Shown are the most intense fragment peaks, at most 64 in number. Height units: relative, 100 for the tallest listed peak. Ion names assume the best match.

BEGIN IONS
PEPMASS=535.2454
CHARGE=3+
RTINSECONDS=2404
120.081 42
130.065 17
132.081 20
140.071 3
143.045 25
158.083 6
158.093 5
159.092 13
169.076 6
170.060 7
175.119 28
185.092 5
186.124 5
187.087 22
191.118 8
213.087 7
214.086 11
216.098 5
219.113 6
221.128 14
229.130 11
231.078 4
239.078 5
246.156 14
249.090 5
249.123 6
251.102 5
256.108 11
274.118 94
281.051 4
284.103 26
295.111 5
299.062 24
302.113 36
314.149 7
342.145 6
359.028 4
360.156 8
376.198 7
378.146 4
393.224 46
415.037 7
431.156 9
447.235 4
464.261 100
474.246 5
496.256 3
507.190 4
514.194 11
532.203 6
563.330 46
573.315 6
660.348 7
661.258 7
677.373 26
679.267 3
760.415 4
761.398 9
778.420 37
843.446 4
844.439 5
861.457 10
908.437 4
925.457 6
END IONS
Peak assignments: 175.119 (y(1)), 246.156 (y(2)), 393.224 (y(3)), 464.261 (y(4)), 563.330 (y(5)), 677.373 (y(6)), 778.420 (y(7)), 925.457 (y(8)), 302.113 (b(2)), 431.156 (b(3)), 532.203 (b(4)), 679.267 (b(5)), 158.093 (y(1)-NH3), 229.130 (y(2)-NH3), 376.198 (y(3)-NH3), 447.235 (y(4)-NH3), 660.348 (y(6)-NH3), 760.415 (y(7)-H2O), 761.398 (y(7)-NH3), 861.457 (y(8)-CH4SO), 908.437 (y(8)-NH3), 284.103 (b(2)-H2O), 514.194 (b(4)-H2O), 661.258 (b(5)-H2O), 274.118 (a(2)), 191.118 (AF-CO internal), 216.098 (TN internal), 219.113 (AF internal), 221.128 (TF-CO internal), 231.078 (M[+15.9949]T-H2O internal), 249.090 (M[+15.9949]T internal), 249.123 (TF internal), 295.111 (FM[+15.9949] internal), 120.081 (immonium F), 159.092 (immonium W)
Assignment: DWETFM[+15.9949]TNVAFAR [99%]
PTMs: oxidation on M6
Calculated monoisotopic mass: 1602.7137 Da
Precursor mass error: +0.4 ppm
Share of listed intensity explained: 73%
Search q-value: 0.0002
Source protein: Larval serum protein 1 alpha chain (Lsp1alpha, P11995)
Protein positions: 118-130
Measured neutral mass: 1602.714 Da
Stretches of unproven order: D1-W2

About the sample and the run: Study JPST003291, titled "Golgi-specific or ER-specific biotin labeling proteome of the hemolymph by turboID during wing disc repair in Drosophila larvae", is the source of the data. Origin (species): Drosophila melanogaster. The study asks which fat body-derived humoral proteins, secreted through the Golgi, support wing imaginal disc repair in Drosophila larvae. Golgi-targeted (Mgat2-V5-TurboID), ER-targeted (BirA*G3-ER) or cytosolic (V5-TurboID) biotin ligases were expressed in the fat body. Biotinylated hemolymph proteins were profiled at 0 h and 6 h after genetic wing disc ablation, or without ablation, in three biological replicates. Sample conditions: material: larval hemolymph; genotype: fat body Mgat2-V5-TurboID (Golgi-targeted); treatment: wing disc ablation. Peptides were produced with trypsin as the protease. Run on Q Exactive, fragmented with HCD.